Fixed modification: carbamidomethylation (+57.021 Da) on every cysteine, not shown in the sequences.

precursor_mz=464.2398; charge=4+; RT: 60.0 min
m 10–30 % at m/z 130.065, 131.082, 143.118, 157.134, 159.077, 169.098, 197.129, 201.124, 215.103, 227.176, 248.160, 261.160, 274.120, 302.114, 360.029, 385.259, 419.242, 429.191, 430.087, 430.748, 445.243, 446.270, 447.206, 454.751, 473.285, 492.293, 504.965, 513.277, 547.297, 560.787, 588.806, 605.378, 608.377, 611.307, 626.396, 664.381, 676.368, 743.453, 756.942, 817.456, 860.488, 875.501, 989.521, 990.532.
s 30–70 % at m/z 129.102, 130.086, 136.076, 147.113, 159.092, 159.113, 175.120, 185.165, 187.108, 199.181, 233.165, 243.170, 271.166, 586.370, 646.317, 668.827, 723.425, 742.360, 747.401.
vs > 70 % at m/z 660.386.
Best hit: ASVLFDTMQ[Deamidated]HHLALNR, 98%
Modified residues: deamidation on Q9; Intensity explained: 22%; Bonds covered: 11 of 15; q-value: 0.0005; Protein: Microtubule-associated protein 1B (MAP1B, P46821); Location: 1834-1849
Matched peaks: 131.082 a2 | 159.077 b2 | 175.120 y1 | 430.748 y7^2 | 473.285 y4 | 560.787 y9^2 | 586.370 y5 | 611.307 y10^2 | 668.827 y11^2 | 723.425 y6 | 742.360 y12^2 | 860.488 y7 | 989.521 y8

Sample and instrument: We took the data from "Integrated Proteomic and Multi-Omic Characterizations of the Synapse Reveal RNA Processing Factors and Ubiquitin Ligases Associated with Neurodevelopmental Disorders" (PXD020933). Species in the dataset: Homo sapiens and Mus musculus. PSD fractionation (sucrose/Triton/deoxycholate) or antibody immunoprecipitation from cortex lysate; SDS-PAGE, gel slices trypsin-digested, peptides extracted, stage-tip desalting; nanoLC (EASY-nLC1200) on Q Exactive Plus Orbitrap. Recorded for this sample: strain: hiPSC-derived induced neurons; material: induced neurons; time: 3 weeks; extract: postsynaptic density fraction. The digestion used trypsin. The fragments were produced by HCD.